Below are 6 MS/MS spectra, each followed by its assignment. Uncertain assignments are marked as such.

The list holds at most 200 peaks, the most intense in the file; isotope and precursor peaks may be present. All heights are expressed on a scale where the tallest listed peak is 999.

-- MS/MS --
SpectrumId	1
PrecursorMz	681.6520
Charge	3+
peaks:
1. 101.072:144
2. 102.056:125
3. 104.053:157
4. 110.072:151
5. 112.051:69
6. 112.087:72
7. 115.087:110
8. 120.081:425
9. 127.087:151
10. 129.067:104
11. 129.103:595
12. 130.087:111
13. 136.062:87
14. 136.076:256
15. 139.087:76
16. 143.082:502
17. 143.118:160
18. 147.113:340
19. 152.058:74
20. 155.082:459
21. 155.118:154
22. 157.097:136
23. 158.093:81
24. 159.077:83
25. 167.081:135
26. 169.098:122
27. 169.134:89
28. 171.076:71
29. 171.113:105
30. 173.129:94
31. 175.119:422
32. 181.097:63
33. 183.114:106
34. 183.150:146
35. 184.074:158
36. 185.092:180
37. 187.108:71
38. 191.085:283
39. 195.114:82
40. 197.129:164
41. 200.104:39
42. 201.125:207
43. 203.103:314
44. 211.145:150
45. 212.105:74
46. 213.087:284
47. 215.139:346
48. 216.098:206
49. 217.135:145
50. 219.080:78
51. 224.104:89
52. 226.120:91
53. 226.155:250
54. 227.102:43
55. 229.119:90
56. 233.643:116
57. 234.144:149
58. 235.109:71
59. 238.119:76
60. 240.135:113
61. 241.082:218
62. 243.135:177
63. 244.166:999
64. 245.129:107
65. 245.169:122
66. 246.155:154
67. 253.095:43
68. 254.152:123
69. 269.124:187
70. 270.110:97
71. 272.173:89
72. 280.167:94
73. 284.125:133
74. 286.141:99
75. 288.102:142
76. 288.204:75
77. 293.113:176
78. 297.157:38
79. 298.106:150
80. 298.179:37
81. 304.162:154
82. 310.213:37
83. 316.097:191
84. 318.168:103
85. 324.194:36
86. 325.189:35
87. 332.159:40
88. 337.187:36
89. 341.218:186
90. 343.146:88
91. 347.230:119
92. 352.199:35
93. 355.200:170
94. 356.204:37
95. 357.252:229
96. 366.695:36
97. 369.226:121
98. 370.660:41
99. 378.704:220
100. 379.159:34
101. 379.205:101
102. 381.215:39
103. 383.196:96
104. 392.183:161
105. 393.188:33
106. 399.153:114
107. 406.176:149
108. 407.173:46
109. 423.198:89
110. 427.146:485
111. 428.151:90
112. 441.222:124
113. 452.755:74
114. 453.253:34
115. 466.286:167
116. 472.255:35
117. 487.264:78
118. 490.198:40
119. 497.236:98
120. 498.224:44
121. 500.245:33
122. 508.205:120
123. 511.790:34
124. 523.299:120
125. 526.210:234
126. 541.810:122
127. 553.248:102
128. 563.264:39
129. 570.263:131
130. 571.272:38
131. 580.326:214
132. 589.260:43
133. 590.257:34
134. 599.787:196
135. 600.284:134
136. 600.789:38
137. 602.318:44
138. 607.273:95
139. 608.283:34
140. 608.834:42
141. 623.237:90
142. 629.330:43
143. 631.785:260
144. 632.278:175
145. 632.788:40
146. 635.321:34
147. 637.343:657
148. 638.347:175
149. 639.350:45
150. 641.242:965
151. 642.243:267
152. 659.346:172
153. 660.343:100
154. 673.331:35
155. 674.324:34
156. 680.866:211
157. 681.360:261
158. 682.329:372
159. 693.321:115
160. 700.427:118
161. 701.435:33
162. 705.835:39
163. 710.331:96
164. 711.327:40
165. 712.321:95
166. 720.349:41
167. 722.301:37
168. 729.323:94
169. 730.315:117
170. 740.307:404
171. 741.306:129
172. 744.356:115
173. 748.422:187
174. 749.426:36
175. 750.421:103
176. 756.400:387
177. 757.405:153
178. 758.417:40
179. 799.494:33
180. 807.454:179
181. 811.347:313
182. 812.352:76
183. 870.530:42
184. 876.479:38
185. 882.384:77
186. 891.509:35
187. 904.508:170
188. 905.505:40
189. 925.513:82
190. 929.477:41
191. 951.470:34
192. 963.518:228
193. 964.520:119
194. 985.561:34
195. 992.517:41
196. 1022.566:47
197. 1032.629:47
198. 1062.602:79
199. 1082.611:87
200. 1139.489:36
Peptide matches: {"GTPGPGNFPFS[+79.9663]PGLGGGPPPR": "tentative", "GT[+79.9663]PGPGNFPFSPGLGGGPPPR": "speculative"}
Same sequence; the site is what is uncertain.
Protein match: P-loop containing nucleoside triphosphate hydrolase protein (NCU05936, Q7S2E2) | Location: 631-651 | Protein's organism: Neurospora crassa | Measured neutral mass: 2041.934 Da
Ions assigned (top candidate): y7 (637.343); immonium F (120.081); y1 (175.119); y6 (580.326); y9 (807.454); y7 isotope (638.347); y10 (904.508); y4 (466.286); y3 (369.226); y5 (523.299); y4 2+ (233.643); y8 (750.421); b8-H2O (710.331); y2 (272.173); b2 (159.077); y1-NH3 (158.093); y11-H3PO4 2+ (487.264); b3-H2O (238.119); y10 2+ (452.755); immonium R-NH3 (112.087); y7 2nd isotope (639.350); y10 isotope (905.505); b7-H2O (563.264); y3-NH3 (352.199); y10 2+ isotope (453.253)

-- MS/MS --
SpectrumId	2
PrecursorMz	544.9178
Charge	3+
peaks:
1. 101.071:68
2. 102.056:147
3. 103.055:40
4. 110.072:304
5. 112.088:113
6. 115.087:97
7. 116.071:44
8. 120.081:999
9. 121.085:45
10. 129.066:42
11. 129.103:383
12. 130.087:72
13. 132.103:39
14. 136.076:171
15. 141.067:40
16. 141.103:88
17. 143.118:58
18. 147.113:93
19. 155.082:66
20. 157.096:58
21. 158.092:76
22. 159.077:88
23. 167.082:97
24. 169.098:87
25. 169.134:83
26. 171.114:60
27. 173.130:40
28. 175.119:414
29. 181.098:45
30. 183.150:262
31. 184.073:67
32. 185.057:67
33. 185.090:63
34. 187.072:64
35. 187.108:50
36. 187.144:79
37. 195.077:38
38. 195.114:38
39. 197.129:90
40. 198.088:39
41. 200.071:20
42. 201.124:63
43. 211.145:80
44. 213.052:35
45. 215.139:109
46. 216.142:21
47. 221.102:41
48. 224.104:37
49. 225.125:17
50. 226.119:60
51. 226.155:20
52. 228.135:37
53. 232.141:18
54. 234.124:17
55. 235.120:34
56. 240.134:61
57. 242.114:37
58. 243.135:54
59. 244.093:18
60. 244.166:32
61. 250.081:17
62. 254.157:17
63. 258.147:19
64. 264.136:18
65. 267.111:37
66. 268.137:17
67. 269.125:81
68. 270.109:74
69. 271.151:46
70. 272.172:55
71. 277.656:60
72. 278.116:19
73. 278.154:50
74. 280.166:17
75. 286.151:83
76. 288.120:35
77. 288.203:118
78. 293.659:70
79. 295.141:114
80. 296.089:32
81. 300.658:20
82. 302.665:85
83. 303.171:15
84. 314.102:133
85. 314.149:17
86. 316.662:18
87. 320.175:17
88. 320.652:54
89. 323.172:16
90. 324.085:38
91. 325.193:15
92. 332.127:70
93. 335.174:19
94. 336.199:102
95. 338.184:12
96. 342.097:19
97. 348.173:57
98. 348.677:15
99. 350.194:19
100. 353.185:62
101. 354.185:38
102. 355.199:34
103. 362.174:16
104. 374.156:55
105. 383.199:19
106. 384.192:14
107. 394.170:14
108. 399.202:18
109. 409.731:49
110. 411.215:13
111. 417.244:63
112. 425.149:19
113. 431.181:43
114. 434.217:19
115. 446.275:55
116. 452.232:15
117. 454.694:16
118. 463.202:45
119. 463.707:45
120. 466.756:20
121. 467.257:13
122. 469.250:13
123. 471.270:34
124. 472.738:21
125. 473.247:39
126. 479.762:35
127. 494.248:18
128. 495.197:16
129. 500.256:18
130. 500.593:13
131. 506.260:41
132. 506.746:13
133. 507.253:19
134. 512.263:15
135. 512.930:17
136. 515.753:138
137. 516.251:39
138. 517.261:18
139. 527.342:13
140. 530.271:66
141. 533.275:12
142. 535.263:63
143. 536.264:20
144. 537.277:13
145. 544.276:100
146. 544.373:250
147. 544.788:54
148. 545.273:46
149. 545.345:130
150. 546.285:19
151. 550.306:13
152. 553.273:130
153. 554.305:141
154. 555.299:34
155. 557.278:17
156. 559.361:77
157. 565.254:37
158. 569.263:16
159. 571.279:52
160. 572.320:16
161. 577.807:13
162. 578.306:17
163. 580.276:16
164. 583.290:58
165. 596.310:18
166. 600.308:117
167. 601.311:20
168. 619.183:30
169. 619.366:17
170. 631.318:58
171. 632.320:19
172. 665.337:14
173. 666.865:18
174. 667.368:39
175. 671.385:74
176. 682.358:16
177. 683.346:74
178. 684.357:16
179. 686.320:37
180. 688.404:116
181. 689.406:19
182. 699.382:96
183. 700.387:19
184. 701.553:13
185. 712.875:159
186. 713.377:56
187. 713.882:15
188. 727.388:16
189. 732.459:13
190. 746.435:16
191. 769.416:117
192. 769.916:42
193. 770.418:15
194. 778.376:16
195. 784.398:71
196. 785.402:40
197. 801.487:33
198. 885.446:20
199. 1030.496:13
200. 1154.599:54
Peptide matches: {"ERPST[+79.9663]PTTEHELR": "tentative", "ERPSTPT[+79.9663]TEHELR": "speculative", "ERPS[+79.9663]TPTTEHELR": "speculative"}
Same sequence; the site is what is uncertain.
Protein match: Chitin synthase regulator 3 (NCU02351, V5IML5) | Location: 162-174 | Protein's organism: Neurospora crassa | Measured neutral mass: 1631.732 Da
Ions assigned (top candidate): y1 (175.119); immonium H (110.072); a1 (102.056); y4 (554.305); b5-H3PO4 (553.273); y2 (288.203); immonium R-NH3 (112.088); b2 (286.151); b2-NH3 (269.125); y1-NH3 (158.092); y5 (683.346); y6 (784.398); y3 (417.244); y4 2+ (277.656); y6 isotope (785.402); y7 (885.446); y7-H2O 2+ (434.217); b2-H2O (268.137); parent-H3PO4 3+ (512.263); y5-H2O (665.337); y6-NH3 2+ (384.192); y4-NH3 (537.277); y9-H3PO4 2+ (533.275)

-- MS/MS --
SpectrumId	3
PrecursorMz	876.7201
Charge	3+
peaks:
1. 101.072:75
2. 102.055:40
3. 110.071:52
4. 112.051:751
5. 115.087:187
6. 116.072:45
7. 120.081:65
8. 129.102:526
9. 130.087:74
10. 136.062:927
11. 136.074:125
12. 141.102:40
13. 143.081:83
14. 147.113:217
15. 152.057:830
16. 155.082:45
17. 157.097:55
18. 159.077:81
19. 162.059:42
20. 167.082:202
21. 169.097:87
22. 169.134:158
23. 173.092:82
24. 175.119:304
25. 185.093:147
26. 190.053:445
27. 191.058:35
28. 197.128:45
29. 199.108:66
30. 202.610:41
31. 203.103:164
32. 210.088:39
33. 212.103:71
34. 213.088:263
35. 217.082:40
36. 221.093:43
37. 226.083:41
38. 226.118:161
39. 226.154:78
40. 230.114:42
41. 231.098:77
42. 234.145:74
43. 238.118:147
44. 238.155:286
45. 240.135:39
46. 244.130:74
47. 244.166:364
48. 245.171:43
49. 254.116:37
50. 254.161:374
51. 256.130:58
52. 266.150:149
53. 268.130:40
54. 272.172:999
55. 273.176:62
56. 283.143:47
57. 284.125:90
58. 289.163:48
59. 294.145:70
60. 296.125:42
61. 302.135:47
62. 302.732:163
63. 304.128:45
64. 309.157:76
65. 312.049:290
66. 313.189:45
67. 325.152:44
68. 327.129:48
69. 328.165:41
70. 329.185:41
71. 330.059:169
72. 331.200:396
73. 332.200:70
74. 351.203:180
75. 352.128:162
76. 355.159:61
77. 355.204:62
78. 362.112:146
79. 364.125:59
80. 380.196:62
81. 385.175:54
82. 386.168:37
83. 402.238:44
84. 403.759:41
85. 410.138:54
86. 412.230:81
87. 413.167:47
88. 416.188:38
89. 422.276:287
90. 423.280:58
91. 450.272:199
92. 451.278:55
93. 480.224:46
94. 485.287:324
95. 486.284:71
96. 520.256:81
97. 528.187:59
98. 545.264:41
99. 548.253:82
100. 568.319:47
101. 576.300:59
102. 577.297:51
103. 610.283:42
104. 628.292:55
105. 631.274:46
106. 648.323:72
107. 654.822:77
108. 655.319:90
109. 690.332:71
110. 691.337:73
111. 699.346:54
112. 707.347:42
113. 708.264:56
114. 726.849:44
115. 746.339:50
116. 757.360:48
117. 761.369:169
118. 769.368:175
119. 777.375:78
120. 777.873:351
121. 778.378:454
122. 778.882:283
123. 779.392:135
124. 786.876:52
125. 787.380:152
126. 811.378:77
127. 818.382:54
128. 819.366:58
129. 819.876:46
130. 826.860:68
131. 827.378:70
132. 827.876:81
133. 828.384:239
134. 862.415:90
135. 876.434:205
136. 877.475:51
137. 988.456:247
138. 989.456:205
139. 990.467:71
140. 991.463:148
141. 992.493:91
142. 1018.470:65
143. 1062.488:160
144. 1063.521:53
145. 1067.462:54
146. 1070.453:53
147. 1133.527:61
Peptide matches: {"AATETTDEKAPAS[+79.9663]AAAAETATESEPK": "good"}
Protein match: SAP domain-containing protein (NCU11259, A7UWA9) | Location: 76-101 | Protein's organism: Neurospora crassa | Measured neutral mass: 2627.138 Da
Ions assigned: y1-H2O (129.102); y2 (244.166); y1 (147.113); a2 (115.087); y7 (761.369); b3-H2O (226.118); y10 (1062.488); y9 (991.463); y8 (862.415); b2 (143.081); y2-H2O (226.154); b3 (244.130); y1-NH3 (130.087); y6 (690.332); b10 (1018.470); y11 (1133.527); b4-H2O (355.159); b17 2+ (819.366); b13-H3PO4 2+ (628.292); y2 isotope (245.171); immonium E (102.055)

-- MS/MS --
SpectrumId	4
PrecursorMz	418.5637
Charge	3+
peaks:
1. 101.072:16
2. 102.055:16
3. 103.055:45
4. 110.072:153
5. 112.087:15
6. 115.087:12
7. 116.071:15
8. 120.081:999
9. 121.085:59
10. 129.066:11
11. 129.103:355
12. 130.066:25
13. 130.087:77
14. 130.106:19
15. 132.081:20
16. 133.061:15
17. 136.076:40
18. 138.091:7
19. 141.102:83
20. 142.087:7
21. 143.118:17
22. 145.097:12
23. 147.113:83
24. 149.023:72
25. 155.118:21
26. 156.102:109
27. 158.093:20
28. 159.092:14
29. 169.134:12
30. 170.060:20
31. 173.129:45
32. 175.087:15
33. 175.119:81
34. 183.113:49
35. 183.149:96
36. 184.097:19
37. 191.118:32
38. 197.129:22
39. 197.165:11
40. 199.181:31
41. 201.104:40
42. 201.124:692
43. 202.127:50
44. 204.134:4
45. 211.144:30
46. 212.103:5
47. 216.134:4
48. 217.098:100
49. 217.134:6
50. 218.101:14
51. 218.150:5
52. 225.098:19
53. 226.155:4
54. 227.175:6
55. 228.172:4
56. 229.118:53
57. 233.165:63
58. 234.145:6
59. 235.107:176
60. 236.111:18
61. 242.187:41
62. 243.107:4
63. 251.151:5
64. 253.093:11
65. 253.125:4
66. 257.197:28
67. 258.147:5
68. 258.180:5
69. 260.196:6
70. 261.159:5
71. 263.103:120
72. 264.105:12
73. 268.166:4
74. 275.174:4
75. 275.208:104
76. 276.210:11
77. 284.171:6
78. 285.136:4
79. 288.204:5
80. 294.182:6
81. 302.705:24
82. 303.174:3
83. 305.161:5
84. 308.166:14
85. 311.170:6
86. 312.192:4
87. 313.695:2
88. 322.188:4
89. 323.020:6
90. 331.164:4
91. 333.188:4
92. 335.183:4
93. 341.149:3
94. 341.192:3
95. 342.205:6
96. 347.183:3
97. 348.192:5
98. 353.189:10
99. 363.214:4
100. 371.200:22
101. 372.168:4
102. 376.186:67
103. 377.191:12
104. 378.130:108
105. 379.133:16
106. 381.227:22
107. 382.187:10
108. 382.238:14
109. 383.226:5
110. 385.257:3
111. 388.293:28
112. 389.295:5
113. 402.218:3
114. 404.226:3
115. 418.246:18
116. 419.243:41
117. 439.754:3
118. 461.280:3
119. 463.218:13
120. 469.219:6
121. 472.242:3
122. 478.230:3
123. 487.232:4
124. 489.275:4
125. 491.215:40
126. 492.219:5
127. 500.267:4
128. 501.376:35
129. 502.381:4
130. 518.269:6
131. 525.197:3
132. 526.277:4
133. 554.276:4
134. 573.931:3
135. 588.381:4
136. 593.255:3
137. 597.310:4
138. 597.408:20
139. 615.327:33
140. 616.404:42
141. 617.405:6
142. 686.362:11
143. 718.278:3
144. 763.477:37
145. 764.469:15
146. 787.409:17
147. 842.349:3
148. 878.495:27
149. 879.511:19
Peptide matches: {"DIFDFDLIKK": "firm"}
Protein match: Phosphoglucomutase (NCU10058, Q7SCJ9) | Location: 192-201 | Protein's organism: Neurospora crassa | Measured neutral mass: 1252.669 Da
Ions assigned: immonium F (120.081); a2 (201.124); y1-H2O (129.103); FD-CO internal (235.107); FD internal (263.103); DFD internal (378.130); y2 (275.208); y1 (147.113); y1-NH3 (130.087); b3 (376.186); IF-CO internal (233.165); immonium F isotope (121.085); b2 (229.118); a2 isotope (202.127); y5 (616.404); IK internal (242.187); b4 (491.215); y6 (763.477); y4 (501.376); LI-CO internal (199.181); y3 (388.293); y2-H2O (257.197); y7 (878.495); y1-H2O isotope (130.106); FD-CO internal isotope (236.111); DFD internal isotope (379.133); y6 2+ (382.238); a4 (463.218); FD internal isotope (264.105); b3 isotope (377.191); y2 isotope (276.210); y5 isotope (617.405); LI internal (227.175); DLI internal (342.205); y2-NH3 (258.180); a3 (348.192); y3 isotope (389.295); IF internal (261.159); b4 isotope (492.219); y4 isotope (502.381); FDLI internal (489.275); FDFD internal (525.197); y7 2+ (439.754)

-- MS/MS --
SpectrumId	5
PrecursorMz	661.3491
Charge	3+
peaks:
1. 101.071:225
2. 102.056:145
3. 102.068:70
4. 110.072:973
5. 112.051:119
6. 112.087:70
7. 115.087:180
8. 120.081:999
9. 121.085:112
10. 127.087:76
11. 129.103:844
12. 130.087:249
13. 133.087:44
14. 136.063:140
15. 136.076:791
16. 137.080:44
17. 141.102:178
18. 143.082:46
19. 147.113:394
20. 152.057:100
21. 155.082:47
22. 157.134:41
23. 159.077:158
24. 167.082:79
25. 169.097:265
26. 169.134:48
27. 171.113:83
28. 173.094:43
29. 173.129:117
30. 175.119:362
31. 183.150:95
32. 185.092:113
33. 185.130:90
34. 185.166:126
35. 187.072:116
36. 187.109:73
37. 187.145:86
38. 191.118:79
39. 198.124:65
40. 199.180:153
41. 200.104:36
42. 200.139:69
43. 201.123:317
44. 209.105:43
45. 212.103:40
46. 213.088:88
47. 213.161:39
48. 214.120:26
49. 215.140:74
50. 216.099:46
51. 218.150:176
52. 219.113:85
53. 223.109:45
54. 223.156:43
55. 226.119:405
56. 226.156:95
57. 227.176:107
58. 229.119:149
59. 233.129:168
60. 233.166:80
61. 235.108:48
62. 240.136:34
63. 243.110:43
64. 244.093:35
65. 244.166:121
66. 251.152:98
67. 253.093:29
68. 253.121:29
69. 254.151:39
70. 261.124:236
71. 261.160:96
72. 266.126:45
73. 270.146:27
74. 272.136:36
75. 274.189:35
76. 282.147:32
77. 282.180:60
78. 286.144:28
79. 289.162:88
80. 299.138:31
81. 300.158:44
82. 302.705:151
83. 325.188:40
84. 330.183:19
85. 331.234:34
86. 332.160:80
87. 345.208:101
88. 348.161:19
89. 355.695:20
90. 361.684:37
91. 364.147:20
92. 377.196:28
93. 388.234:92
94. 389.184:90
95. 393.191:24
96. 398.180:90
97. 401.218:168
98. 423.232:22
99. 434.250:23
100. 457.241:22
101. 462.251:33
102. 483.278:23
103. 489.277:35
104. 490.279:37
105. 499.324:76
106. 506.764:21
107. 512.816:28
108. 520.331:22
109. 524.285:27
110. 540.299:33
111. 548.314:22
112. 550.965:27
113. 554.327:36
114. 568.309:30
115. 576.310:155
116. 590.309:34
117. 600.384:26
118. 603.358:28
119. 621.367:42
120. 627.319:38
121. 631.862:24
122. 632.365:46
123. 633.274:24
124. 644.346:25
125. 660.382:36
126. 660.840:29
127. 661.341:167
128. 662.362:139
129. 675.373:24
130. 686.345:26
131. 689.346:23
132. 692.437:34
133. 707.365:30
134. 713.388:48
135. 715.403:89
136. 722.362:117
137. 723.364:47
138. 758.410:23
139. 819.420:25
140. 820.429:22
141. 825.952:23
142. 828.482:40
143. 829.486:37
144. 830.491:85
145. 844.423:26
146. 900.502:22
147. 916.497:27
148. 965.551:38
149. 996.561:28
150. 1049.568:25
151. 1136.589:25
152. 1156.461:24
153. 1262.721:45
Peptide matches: {"YPAPQYPSLHLDTPALAK": "firm"}
Protein match: Uncharacterized protein (NCU02888, Q7SHL6) | Location: 96-113 | Protein's organism: Neurospora crassa | Measured neutral mass: 1981.025 Da
Ions assigned: immonium H (110.072); y1-H2O (129.103); immonium Y (136.076); y1 (147.113); y2-NH3 (201.123); y1-NH3 (130.087); b2 (261.124); immonium Q (101.071); y2 (218.150); a2 (233.129); PQY internal (389.184); y7 (715.403); b3 (332.160); y5 (499.324); y2-H2O (200.139); PAL internal (282.180); y13 2+ (713.388); y12 (1262.721); immonium Y isotope (137.080); b2-H2O (243.110); y8 (828.482); y9 (965.551); y8 isotope (829.486); y3 (331.234); TPA internal (270.146); y15 3+ (550.965); y12 2+ (631.862); y15 2+ (825.952); y9 2+ (483.278)

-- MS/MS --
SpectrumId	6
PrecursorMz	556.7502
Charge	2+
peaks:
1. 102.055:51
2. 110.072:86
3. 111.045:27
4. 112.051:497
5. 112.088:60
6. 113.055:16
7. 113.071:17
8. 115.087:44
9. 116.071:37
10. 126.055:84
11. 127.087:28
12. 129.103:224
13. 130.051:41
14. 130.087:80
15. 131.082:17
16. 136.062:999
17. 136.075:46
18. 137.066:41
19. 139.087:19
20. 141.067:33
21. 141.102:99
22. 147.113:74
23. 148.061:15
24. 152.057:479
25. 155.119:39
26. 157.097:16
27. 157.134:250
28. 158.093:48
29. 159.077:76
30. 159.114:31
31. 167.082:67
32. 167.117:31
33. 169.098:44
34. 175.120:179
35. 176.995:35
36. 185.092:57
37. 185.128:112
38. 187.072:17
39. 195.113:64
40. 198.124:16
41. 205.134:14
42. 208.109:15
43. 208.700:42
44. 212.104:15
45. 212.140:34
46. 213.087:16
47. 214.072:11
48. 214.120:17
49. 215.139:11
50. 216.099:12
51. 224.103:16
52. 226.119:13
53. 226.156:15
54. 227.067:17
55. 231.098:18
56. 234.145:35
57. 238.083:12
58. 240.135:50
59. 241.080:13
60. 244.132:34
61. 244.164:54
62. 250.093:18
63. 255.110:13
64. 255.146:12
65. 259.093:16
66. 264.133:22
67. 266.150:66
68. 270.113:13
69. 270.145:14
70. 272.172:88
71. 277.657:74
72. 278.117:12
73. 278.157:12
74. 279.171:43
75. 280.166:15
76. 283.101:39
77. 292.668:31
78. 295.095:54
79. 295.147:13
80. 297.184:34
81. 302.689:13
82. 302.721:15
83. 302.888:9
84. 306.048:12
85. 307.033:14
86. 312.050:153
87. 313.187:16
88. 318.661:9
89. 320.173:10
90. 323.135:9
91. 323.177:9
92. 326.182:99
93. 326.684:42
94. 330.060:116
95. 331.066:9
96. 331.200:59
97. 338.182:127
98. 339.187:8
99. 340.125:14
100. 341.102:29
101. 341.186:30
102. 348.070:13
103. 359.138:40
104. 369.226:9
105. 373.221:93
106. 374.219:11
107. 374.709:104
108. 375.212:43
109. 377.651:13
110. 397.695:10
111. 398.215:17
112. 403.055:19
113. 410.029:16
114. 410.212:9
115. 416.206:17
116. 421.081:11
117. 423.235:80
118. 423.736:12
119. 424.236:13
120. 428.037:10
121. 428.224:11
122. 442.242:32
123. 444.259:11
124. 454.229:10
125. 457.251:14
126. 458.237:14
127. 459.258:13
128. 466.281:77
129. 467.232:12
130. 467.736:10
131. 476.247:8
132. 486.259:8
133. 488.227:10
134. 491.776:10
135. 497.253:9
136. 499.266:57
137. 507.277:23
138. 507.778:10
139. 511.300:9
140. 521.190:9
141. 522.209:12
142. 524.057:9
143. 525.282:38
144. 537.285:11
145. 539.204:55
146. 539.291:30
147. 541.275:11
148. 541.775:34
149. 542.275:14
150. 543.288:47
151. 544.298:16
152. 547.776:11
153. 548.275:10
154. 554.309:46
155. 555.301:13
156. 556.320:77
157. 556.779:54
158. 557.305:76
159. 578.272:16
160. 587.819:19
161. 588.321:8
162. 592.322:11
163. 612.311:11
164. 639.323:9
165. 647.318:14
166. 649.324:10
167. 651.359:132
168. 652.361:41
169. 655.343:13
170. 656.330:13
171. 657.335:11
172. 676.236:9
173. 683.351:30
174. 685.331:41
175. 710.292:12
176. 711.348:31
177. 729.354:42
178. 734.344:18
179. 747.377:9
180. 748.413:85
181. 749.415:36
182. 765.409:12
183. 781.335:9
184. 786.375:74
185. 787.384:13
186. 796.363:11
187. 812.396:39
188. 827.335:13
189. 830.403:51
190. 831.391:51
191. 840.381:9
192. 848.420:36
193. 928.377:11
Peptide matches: {"ALTGETS[+79.9663]PTR": "fair", "ALTGET[+79.9663]SPTR": "speculative"}
Same sequence; the site is what is uncertain.
Protein match: Vezatin (NCU09240, V5IQR6) | Location: 560-569 | Protein's organism: Neurospora crassa | Measured neutral mass: 1111.486 Da
Ions assigned (top candidate): a2 (157.134); y1 (175.120); b2 (185.128); y3 (373.221); immonium R-NH3 (112.088); immonium E (102.055); y8-H3PO4 (830.403); y1-NH3 (158.093); y5-H3PO4 (543.288); y7-H3PO4 (729.354); y4-H3PO4 (442.242); b2-H2O (167.117); y7 (827.335); y4-H2O (522.209); y8 (928.377); b5-H2O (454.229)

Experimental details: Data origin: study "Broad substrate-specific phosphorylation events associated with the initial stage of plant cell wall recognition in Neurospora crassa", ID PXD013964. Source organism: Neurospora crassa. Protease used: trypsin. The spectra were recorded on Q Exactive.